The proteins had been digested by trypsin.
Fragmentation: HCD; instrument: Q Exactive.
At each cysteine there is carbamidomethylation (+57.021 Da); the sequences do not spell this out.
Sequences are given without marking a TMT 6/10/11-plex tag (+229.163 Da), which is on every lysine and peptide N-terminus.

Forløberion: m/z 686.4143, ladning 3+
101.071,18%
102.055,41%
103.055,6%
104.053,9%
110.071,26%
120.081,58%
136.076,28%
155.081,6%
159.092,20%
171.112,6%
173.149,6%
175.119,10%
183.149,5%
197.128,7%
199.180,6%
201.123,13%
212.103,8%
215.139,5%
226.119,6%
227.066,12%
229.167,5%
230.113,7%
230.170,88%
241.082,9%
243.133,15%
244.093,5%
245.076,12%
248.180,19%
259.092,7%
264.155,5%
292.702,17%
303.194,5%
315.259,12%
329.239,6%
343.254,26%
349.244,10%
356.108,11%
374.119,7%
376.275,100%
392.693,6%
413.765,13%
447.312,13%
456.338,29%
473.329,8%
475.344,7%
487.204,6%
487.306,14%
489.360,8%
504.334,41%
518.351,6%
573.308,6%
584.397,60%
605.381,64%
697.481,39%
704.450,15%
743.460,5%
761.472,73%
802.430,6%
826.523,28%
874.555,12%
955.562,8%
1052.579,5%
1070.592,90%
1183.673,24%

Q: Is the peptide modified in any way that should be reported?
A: No, there is none to report.

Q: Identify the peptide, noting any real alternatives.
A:
#1 IIQLEEDLIGVTQK	0.99

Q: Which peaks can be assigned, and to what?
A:
- 101.071: imm. Q
- 102.055: imm. E
- 171.112: int. IG
- 201.123: int. VT
- 212.103: int. TQ-H2O
- 215.139: int. LE-CO
- 227.066: int. ED-H2O
- 230.113: int. TQ
- 230.170: cleaved tag
- 241.082: int. EE-H2O
- 243.133: int. LE
- 245.076: int. ED
- 259.092: int. EE
- 303.194: y3²⁺
- 315.259: a1
- 343.254: b1
- 356.108: int. EED-H2O
- 374.119: int. EED
- 376.275: y1
- 456.338: b2
- 487.204: int. LEED
- 487.306: y2-NH3
- 504.334: y2
- 584.397: b3
- 605.381: y3
- 697.481: b4
- 704.450: y4
- 743.460: y5-H2O
- 761.472: y5
- 826.523: b5
- 874.555: y6
- 955.562: b6
- 1052.579: b7-H2O
- 1070.592: b7
- 1183.673: b8

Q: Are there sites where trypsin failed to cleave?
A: Zero missed sites.

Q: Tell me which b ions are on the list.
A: b1, b2, b3, b4, b5, b6, b7 and b8.

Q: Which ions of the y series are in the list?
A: y1, y2, y3, y4, y5 and y6.

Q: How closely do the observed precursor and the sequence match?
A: The error is +1.2 ppm, given a calculated m/z of 686.4135.